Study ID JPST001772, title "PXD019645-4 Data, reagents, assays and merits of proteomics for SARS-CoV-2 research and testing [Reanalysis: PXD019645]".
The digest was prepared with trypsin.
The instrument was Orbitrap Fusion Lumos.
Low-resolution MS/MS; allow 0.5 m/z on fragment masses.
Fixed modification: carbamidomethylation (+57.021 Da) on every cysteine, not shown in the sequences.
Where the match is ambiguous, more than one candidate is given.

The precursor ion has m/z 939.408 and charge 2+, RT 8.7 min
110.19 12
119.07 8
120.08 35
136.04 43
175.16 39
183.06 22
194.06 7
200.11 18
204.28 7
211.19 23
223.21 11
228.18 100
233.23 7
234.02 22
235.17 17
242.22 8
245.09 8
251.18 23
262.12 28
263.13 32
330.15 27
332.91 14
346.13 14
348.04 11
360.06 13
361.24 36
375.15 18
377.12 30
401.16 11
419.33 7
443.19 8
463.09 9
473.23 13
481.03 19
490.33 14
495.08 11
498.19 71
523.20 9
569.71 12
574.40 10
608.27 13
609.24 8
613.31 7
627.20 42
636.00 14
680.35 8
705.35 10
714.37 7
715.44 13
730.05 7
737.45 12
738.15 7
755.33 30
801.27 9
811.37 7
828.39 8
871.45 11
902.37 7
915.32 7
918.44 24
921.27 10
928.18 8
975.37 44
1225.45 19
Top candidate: LNFDYSYGYQEHGER
Confidence: near certain, 99%
Other possibilities: nothing close
Modified residues: none
Elemental formula: C84H112N22O28
Calculated mass: 1876.8016 Da
Share of listed intensity explained: 51%
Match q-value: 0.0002
Residues whose order the peaks leave open: L1-N2, G13-E14
Peaks accounted for:
120.08  immonium F
136.04  immonium Y
175.16  y1
200.11  a2
211.19  b2-NH3
228.18  b2
361.24  y3
375.15  b3
473.23  b4-NH3
490.33  b4
498.19  y4
569.71  y9^2
613.31  y10^2
627.20  y5
738.15  y6-NH3
755.33  y6
918.44  y7
975.37  y8
1225.45  y10